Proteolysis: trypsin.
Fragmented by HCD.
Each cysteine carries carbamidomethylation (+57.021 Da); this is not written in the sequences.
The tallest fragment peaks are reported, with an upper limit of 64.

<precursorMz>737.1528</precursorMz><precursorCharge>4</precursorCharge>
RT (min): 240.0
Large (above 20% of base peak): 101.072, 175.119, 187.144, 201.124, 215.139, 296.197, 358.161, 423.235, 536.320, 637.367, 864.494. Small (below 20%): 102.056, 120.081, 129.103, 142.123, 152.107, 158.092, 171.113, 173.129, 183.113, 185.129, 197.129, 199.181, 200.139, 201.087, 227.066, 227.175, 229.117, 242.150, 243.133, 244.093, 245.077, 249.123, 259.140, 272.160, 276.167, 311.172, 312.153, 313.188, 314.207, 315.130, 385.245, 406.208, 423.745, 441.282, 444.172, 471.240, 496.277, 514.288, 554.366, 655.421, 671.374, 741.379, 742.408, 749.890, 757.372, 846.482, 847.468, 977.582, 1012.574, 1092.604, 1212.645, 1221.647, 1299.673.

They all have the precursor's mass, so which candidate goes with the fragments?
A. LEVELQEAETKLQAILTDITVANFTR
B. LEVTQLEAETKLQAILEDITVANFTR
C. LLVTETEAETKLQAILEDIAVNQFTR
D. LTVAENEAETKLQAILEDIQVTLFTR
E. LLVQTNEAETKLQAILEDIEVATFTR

Best fit: D
Matched b and y ions: 5 for A, 5 for B, 4 for C, 16 for D and 4 for E.

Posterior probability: 0.99
Fragment assignments: 101.072 is Imm-Q, 102.056 is Imm-E, 120.081 is Imm-F, 158.092 is y1-NH3, 171.113 is int VA, 173.129 is int TV-CO, 175.119 is y1, 183.113 is int TV-H2O, 185.129 is int AI, 187.144 is a2, 197.129 is b2-H2O, 199.181 is int IL-CO, 201.087 is int AE, 201.124 is int TV, 215.139 is b2, 227.066 is int ED-H2O, 227.175 is int IL, 229.117 is int DI, 242.150 is int LQ, 243.133 is int LE, 244.093 is int EN, 245.077 is int ED, 249.123 is int FT, 259.140 is y2-NH3, 272.160 is int TVA, 276.167 is y2, 296.197 is b3-H2O, 313.188 is int LQA, 314.207 is b3, 315.130 is int AEN, 358.161 is int LED, 385.245 is b4, 406.208 is y3-NH3, 423.235 is y3, 423.745 is y7-H2O²⁺, 441.282 is int KLQA, 444.172 is int AENE, 496.277 is b5-H2O, 514.288 is b5, 536.320 is y4, 637.367 is y5, 741.379 is b14-NH3²⁺, 749.890 is b14²⁺, 757.372 is b7, 846.482 is y7-H2O, 847.468 is y7-NH3, 864.494 is y7, 977.582 is y8, 1092.604 is y9, 1221.647 is y10, 1299.673 is b12